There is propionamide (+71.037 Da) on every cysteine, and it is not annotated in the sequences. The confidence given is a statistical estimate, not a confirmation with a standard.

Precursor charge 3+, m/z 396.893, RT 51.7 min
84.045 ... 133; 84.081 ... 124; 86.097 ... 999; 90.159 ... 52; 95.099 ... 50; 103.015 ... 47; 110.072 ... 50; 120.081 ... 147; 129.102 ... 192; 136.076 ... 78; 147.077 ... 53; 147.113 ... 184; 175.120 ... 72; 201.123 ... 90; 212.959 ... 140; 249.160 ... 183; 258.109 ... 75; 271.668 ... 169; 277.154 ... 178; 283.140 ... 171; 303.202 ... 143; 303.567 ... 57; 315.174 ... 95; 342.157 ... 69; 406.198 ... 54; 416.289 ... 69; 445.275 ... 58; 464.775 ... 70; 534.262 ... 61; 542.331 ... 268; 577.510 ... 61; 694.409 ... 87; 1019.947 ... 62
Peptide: YLEQLPGQLK (prob. 99%)
Mods: none
Molecular formula: C55H89N13O16
Theoretical neutral mass: 1187.6550 Da
Explained intensity: 67%
Backbone bonds with an ion: 6 of 9
Protein: Glutathione S-transferase (GSTM3, Q2KIV8)
Position in protein: 131-140
Measured neutral mass: 1187.657 Da
Peaks accounted for:
- 84.045: imm E-H2O
- 84.081: imm K-NH3
- 86.097: imm L/I
- 129.102: y1-H2O
- 136.076: imm Y
- 147.113: y1
- 249.160: a2
- 258.109: internal EQ
- 271.668: y5^2+
- 277.154: b2
- 283.140: internal PGQ
- 406.198: b3
- 445.275: y4
- 534.262: b4
- 542.331: y5

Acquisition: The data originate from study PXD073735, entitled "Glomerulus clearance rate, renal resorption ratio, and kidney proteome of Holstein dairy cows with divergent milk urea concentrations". Sample species: Bos taurus. Recorded for this sample: strain: German Holstein; material: kidney cortex and medulla; medium: total mixed ration, 15% crude protein. The proteins had been digested by trypsin. The instrument was Q Exactive HF.